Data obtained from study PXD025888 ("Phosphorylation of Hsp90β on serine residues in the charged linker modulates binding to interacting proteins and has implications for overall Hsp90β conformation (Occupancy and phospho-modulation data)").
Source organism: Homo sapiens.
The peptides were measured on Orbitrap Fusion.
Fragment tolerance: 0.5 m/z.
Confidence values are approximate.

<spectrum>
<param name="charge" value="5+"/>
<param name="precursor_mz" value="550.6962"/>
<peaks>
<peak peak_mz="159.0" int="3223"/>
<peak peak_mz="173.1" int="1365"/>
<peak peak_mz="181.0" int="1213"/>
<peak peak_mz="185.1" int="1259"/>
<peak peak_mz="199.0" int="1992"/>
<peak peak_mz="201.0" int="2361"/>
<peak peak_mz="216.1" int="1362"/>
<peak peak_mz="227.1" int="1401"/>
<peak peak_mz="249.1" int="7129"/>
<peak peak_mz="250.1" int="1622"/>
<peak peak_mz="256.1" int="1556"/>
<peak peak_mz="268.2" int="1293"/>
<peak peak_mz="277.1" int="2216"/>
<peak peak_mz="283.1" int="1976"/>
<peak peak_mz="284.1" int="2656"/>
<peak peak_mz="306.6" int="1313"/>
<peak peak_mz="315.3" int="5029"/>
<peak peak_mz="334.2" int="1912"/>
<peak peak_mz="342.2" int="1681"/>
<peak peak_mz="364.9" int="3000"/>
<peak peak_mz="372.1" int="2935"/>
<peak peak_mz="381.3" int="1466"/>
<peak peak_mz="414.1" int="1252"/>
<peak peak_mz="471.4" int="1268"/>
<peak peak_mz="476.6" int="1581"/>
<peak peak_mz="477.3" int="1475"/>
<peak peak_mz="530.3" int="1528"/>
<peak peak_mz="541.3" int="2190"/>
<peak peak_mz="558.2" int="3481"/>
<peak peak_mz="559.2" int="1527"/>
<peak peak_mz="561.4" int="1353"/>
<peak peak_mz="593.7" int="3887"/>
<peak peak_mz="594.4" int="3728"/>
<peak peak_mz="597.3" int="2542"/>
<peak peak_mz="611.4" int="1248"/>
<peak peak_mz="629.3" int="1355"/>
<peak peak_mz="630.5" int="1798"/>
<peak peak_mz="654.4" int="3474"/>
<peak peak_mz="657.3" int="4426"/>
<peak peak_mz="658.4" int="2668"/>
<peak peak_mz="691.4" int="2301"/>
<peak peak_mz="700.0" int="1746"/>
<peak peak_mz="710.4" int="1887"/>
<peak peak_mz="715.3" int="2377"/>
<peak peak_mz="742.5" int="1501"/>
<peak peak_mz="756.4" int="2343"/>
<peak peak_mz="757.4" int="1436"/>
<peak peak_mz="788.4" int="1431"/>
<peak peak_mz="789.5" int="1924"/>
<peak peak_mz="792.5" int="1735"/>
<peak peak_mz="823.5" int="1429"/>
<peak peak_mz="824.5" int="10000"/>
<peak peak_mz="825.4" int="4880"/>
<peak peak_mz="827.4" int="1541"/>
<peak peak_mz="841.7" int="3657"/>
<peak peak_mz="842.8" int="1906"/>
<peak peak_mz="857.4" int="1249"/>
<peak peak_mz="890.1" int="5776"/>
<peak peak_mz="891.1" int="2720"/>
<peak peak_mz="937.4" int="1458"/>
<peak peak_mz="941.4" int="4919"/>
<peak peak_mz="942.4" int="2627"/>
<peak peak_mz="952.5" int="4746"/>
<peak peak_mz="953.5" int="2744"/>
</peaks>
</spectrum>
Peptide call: YAHWVVSQPPDMHLK(+8.01)PLMTELLK(+8.01) (99%)
Elemental formula: C115[13C]12H197N27[15N]4O32S2 | Calculated monoisotopic mass: 2748.4466 Da | Error: -0.7 ppm | Explained intensity: 29% | Bonds covered: 11 of 22 | From protein: Transportin-2 (TNPO2, O14787) | Residues: 462-484 | Order taken from the database: Y1-H3, S7-Q8, P10-K15, P16-L17, T19-E20, L22-K23
Fragment annotation:
159.0	imm. W
268.2	y2
372.1	b3
381.3	y3
530.3	a4
558.2	b4
559.2	b4 isotope
593.7	y15 3+
611.4	y5
629.3	a5
657.3	b5
742.5	y6
756.4	b6
757.4	b6 isotope
841.7	y14 2+
890.1	y15 2+
952.5	y8